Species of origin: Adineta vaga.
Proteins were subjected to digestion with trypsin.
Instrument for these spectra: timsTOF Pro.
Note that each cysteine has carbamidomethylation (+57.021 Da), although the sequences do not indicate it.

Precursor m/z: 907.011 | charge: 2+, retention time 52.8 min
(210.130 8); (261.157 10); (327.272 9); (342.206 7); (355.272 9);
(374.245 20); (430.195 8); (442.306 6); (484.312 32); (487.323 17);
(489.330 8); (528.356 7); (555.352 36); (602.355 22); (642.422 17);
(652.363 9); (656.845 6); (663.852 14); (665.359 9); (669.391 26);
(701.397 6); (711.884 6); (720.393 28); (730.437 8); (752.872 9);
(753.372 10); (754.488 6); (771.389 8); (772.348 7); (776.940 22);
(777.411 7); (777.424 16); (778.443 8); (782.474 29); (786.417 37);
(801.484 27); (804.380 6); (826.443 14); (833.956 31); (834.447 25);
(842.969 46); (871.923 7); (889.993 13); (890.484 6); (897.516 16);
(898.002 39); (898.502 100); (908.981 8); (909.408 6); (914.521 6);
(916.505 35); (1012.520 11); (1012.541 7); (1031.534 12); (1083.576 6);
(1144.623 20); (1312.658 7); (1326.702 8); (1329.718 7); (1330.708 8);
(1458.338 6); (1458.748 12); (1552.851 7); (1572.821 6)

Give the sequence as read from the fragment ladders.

The precursor ion at m/z 907.011 carries charge 2+, so its neutral mass is 1812.007 Da.

y series, read from the C-terminus, beginning at water plus a proton (19.018):
y2 261.157: +242.139 = perhaps E + L/I, or K + N (order unknown)
y3 374.245: +113.088 = L/I
y4 487.323: +113.078 = L/I
y5 602.355: +115.032 = D
y6 730.437: +128.082 = K
y7 801.484: +71.047 = A
y8 916.505: +115.021 = D
y9 1031.534: +115.029 = D
y10 1144.623: +113.089 = L/I
y12 1329.718: +185.095 = perhaps A + N, or G + Q (order unknown)
y13 1458.748: +129.030 = E
Final y -> MH+: 354.27 = a stretch of undetermined residues

Start at 1.007 (a proton) and follow the b series from the N-terminus:
b ion 355.272: +354.265 = a stretch of undetermined residues
b ion 484.312: +129.040 = E
b ion 555.352: +71.040 = A
b ion 669.391: +114.039 = N
b ion 782.474: +113.083 = L/I
b ion 897.516: +115.042 = D
b ion 1012.541: +115.025 = D
b ion 1083.576: +71.035 = A
b ion 1326.702: +243.126 = perhaps D + K, or R + S (order unknown)
b ion 1552.851: +226.149 = perhaps L/I + L/I
Delta (MH+ - H2O - last b): 242.15 = perhaps K + N (order unknown)

From these steps alone: <354.265>EANLDDAKDLL<242.139>. Any L could be I.

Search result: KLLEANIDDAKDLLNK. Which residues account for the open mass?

354.265 = KLL (calculated 354.263)
242.139 = NK (calculated 242.138)
Total: 1811.999 Da calculated, 1812.007 Da from the precursor.

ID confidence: 0.99
Peak identities: y2 = 261.16, a3 = 327.27, internal DLL = 342.21, b3 = 355.27, y3 = 374.25, internal DDAK = 430.20, b4 = 484.31, y4 = 487.32, b5 = 555.35, y5 = 602.36, b6-17 = 652.36, y12-17^2 = 656.85, b12^2 = 663.85, y12^2 = 665.36, b6 = 669.39, b13-17^2 = 711.88, b13^2 = 720.39, y6 = 730.44, a7 = 754.49, b14^2 = 776.94, y14-18^2 = 777.41, b7 = 782.47, y14^2 = 786.42, y7 = 801.48, b15^2 = 833.96, y15-17^2 = 834.45, y15^2 = 842.97, b8 = 897.52, p-18^2 = 898.00, p-17^2 = 898.50, y8 = 916.51, b9 = 1012.54, y9 = 1031.53, b10 = 1083.58, y10 = 1144.62, y12-17 = 1312.66, b12 = 1326.70, y12 = 1329.72, y13 = 1458.75, b14 = 1552.85